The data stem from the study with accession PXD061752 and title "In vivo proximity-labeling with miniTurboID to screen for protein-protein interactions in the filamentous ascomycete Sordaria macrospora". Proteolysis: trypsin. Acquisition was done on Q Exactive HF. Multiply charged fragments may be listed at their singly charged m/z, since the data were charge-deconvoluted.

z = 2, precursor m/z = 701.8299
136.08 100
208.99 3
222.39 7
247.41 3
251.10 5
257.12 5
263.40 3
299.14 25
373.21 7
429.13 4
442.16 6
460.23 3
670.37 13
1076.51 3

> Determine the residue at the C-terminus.
Lysine [K].

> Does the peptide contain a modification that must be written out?
No, none.

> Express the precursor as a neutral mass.
In daltons, 1401.645, from (m/z − 1.00728) × 2.

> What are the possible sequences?
  YYDYQPLSPEK, probability 99%

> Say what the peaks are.
136.08 imm Y | 299.14 a2 | 373.21 y3 | 442.16 b3 | 460.23 y4 | 670.37 y6 | 1076.51 y9

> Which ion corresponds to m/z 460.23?
The peak at m/z 460.23 belongs to y4, i.e. the last 4 residues (SPEK), charge 1+.

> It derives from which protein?
Formate dehydrogenase (SMACR_02657, A0A8S9A2M9), residues 267 to 277.

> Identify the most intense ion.
Identity of m/z 136.08: imm Y - the immonium ion of tyrosine.